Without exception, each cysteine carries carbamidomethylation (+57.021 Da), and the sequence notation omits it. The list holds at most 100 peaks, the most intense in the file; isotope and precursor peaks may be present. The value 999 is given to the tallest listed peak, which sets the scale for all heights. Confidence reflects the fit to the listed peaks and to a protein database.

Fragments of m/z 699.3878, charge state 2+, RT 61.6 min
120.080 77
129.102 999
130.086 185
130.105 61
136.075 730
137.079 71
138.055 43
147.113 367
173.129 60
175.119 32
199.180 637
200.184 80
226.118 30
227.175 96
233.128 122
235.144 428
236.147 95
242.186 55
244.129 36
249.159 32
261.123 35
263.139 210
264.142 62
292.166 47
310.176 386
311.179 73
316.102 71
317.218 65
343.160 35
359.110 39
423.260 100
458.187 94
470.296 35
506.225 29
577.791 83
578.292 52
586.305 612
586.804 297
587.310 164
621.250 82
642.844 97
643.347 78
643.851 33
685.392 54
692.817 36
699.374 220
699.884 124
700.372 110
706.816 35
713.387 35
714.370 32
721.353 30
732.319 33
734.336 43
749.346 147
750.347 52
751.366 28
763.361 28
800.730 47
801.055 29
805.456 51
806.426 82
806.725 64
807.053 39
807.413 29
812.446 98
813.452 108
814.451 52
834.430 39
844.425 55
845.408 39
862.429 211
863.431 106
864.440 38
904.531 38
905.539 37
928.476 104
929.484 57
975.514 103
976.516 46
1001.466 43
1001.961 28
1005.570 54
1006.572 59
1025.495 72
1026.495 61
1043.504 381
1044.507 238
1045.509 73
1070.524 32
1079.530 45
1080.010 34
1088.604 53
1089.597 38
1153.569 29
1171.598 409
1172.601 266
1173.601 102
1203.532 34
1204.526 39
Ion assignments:
| m/z | ion |
|---|---|
| 147.113 | y1 |
| 310.176 | y2 |
| 423.260 | y3 |
| 685.392 | y5 |
| 813.452 | y6 |
| 928.476 | y7 |
| 1043.504 | y8 |
| 1171.598 | y9 |
| 586.305 | y9(2+) |
| 642.844 | y10(2+) |
| 227.175 | b2 |
| 470.296 | b4 |
| 713.387 | b6 |
| 812.446 | b7 |
| 975.514 | b8 |
| 1088.604 | b9 |
| 129.102 | y1-18 |
| 130.086 | y1-17 |
| 292.166 | y2-18 |
| 1025.495 | y8-18 |
| 577.791 | y9-17(2+) |
| 199.180 | a2 |
| 235.144 | VY-28 internal |
| 242.186 | IK internal |
| 244.129 | KD internal |
| 263.139 | VY internal |
| 343.160 | DQV internal |
| 458.187 | DDQV internal |
| 506.225 | DQVY internal |
| 136.075 | imm Y |
| 130.105 | y1-18 13C |
| 137.079 | imm Y 13C |
| 200.184 | a2 13C |
| 236.147 | VY-28 internal 13C |
| 264.142 | VY internal 13C |
| 311.179 | y2 13C |
| 578.292 | y9-17(2+) 13C |
| 586.804 | y9(2+) 13C |
| 587.310 | y9(2+) 13C2 |
| 643.347 | y10(2+) 13C |
| 643.851 | y10(2+) 13C2 |
| 814.451 | y6 13C |
| 929.484 | y7 13C |
| 976.516 | b8 13C |
| 1026.495 | y8-18 13C |
| 1044.507 | y8 13C |
| 1045.509 | y8 13C2 |
| 1172.601 | y9 13C |
| 1173.601 | y9 13C2 |
Candidates:
1. LIKDDQVYIYK (confidence 99%)
Mods: none; Chemical formula: C66H104N14O19; Precursor mass error: +0.6 ppm; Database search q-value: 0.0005; Peptide ends: one end was not made by the enzyme; Residues the ladder does not order: none

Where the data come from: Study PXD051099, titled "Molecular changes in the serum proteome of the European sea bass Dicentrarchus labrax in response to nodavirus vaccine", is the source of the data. In terms of species, the sample is from Dicentrarchus labrax. Serum proteins run briefly into SDS-PAGE, excised as a single band, trypsin digested; peptides separated by reverse-phase nanoLC (Vanquish Neo) and analysed label-free on an Orbitrap Exploris 480. Conditions of this sample: material: blood serum. The protease here was trypsin. The mass spectrometer was Orbitrap Exploris 480.